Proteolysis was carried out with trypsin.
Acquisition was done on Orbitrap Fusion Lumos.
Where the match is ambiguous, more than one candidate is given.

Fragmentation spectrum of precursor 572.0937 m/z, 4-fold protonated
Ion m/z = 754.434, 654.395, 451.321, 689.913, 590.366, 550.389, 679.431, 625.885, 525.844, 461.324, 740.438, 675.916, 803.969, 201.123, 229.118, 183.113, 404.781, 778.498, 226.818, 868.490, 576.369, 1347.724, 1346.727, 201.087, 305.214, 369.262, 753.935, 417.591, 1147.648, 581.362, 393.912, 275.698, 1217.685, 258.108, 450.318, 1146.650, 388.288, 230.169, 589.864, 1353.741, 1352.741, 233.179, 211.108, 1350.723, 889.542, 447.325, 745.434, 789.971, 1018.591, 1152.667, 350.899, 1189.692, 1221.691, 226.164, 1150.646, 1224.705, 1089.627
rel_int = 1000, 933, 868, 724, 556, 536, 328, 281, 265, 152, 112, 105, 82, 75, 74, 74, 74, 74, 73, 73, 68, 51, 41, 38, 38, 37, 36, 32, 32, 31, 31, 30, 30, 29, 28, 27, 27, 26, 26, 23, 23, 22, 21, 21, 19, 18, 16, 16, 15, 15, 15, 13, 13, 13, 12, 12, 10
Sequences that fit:
1. (tmtpro)-K(tmtpro)ALEEAGAEVEVK(tmtpro) - confident
Modifications: a TMTpro tag on the N-terminus, a TMTpro tag on K1 and a TMTpro tag on K13; Molecular formula: C83[13C]21H176N18[15N]6O31; Error: -0.1 ppm; Bonds covered: 12 of 12; Stretches of unproven order: none
Peaks accounted for:
| m/z | ion |
|---|---|
| 201.09 | int. EA |
| 201.12 | int. EV-CO |
| 211.11 | int. EV-H2O |
| 226.16 | y1 2+ |
| 229.12 | int. EV |
| 258.11 | int. EAG |
| 275.70 | y2 2+ |
| 305.21 | tag ion |
| 369.26 | b1 2+ |
| 404.78 | b2 2+ |
| 451.32 | y1 |
| 461.32 | b3 2+ |
| 525.84 | b4 2+ |
| 550.39 | y2 |
| 581.36 | b5-H2O 2+ |
| 590.37 | b5 2+ |
| 625.89 | b6 2+ |
| 654.40 | b7 2+ |
| 679.43 | y3 |
| 689.91 | b8 2+ |
| 745.43 | b9-H2O 2+ |
| 754.43 | b9 2+ |
| 778.50 | y4 |
| 803.97 | b10 2+ |
| 868.49 | b11 2+ |